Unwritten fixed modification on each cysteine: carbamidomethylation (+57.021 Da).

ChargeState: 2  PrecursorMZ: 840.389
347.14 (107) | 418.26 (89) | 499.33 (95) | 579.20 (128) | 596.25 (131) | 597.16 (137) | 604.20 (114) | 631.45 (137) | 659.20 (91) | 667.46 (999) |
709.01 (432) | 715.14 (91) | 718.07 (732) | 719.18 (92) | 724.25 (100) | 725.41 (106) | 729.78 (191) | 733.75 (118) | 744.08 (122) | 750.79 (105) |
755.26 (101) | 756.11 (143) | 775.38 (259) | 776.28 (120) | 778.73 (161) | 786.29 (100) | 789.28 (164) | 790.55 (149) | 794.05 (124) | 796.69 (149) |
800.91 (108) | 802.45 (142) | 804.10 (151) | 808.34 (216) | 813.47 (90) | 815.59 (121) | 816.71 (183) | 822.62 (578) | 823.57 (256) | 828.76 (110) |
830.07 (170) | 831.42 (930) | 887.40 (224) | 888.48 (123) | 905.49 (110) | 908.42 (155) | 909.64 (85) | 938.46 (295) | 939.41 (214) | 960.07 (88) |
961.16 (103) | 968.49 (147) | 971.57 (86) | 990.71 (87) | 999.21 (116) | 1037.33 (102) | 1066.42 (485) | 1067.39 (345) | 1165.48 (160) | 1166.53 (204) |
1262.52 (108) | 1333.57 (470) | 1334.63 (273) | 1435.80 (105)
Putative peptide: MNTPAVQYGNWGWR (0.99)
Chemical formula: C76H106N22O20S
Share of listed intensity explained: 55%
Bond coverage: 8 of 13
From protein: 4-alpha-glucanotransferase (KP509_08G046700, A0A8T2UA62)
Species: Ceratopteris richardii
Observed mass: 1678.763 Da
Order taken from the database: M1-N2, P4-A5, G9-N10, G12-R14
What each peak is: 418.26 = y3 | 604.20 = y4 | 775.38 = y6 | 938.46 = y7 | 1066.42 = y8 | 1165.48 = y9 | 1333.57 = y11 | 667.46 = y11^2+ | 718.07 = y12^2+ | 347.14 = b3 | 905.49 = b8 | 1262.52 = b11 | 709.01 = y12-H2O^2+ | 596.25 = b6-H2O | 597.16 = b6-NH3 | 724.25 = b7-H2O | 887.40 = b8-H2O | 831.42 = prec-H2O^2+ | 776.28 = y6 13C | 888.48 = b8-H2O 13C | 939.41 = y7 13C | 1067.39 = y8 13C | 1334.63 = y11 13C

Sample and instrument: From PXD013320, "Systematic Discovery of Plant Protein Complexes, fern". Taxonomy: Ceratopteris richardii. Experimental condition: run type: fraction series; material: frond extract; extract: native extract, size exclusion chromatography. enzyme=trypsin. MS instrument: Orbitrap Fusion. Low-resolution MS/MS; allow 0.5 m/z on fragment masses.